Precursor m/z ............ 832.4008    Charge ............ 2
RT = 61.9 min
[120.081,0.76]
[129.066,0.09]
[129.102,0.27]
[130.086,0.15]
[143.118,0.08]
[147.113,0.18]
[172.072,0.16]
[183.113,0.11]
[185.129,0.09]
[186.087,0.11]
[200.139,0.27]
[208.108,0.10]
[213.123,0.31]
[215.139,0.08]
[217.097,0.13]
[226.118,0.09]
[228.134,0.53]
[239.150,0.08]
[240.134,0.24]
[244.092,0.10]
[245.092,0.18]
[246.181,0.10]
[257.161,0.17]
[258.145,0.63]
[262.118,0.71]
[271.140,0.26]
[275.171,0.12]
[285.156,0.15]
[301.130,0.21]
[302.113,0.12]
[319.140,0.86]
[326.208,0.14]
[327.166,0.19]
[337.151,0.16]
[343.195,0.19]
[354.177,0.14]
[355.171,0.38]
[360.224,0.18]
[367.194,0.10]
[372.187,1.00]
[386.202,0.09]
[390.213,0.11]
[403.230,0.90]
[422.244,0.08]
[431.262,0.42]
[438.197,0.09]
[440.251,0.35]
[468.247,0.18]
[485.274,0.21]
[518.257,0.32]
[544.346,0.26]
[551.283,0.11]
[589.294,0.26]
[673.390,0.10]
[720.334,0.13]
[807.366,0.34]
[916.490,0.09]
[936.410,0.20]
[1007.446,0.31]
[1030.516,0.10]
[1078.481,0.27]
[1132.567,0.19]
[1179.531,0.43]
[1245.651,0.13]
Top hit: SGLNITAAESMADGAQK (99%)
Elemental formula: C67H114N20O27S
Precursor mass error: -0.8 ppm
Share of listed intensity explained: 43%
Observed mass: 1662.787 Da
Residues whose order the peaks leave open: S1-L3, G14-A15
Peak labels:
mz,ion
147.113,y1 +K
275.171,y2 +Q
403.230,y4 +GA
518.257,y5 +D
589.294,y6 +A
720.334,y7 +M
807.366,y8 +S
936.410,y9 +E
1007.446,y10 +A
1078.481,y11 +A
1179.531,y12 +T
258.145,b3 +SGL
372.187,b4 +N
485.274,b5 +I
129.102,y1-H2O
130.086,y1-NH3
257.161,y2-H2O
386.202,y4-NH3
240.134,b3-H2O
354.177,b4-H2O
468.247,b5-NH3
244.092,internal ADG
285.156,internal GLN
Likely interfering peptide: FNGVLTDNGAEIANVK (2+), giving y2 246.181, b2 262.118, b3 319.140, y3 360.224, y4 431.262, y5 544.346, y6 673.390, y10 1030.516

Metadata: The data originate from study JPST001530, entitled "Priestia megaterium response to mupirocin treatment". Organism of origin: Priestia megaterium NBRC 15308 = ATCC 14581. The sample: strain: NBRC 15308 (ATCC 14581). The peptides come from proteins digested with trypsin. Recorded on Q Exactive.